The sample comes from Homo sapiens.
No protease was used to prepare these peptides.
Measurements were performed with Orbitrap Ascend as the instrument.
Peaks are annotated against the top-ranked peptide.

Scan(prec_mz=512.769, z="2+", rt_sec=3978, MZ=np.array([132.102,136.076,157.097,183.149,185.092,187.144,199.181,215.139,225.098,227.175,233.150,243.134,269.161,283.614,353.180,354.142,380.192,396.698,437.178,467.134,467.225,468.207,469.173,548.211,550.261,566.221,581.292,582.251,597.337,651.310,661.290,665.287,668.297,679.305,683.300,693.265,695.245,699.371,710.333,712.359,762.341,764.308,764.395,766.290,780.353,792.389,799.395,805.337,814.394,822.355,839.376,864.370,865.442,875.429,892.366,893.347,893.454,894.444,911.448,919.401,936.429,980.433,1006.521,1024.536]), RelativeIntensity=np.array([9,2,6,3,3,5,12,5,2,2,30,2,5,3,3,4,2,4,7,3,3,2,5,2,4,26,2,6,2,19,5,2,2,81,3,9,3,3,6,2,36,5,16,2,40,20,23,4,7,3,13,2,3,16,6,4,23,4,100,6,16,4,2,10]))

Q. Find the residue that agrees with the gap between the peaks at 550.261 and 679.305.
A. The interval measures 129.044 and matches glutamate (E), residue mass 129.043.

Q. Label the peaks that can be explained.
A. 132.102 [y1], 233.150 [y2], 699.371 [y6], 814.394 [y7], 911.448 [y8], 550.261 [b5], 679.305 [b6], 792.389 [b7], 396.698 [b7²⁺], 215.139 [y2-H2O], 661.290 [b6-H2O], 875.429 [b8-H2O], 183.149 [a2], 651.310 [a6], 764.395 [a7], 1024.536 [prec], 225.098 [int(SH)], 243.134 [int(EI)], 354.142 [int(SHE)], 380.192 [int(HEI)], 437.178 [int(PDSH)], 467.225 [int(SHEI)], 566.221 [int(PDSHE)]

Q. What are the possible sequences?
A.
#1 IPDSHEITL [confident]

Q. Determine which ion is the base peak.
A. m/z 911.448: y8, the last 8 residues (PDSHEITL), charge 1+.

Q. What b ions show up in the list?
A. b5, b6 and b7.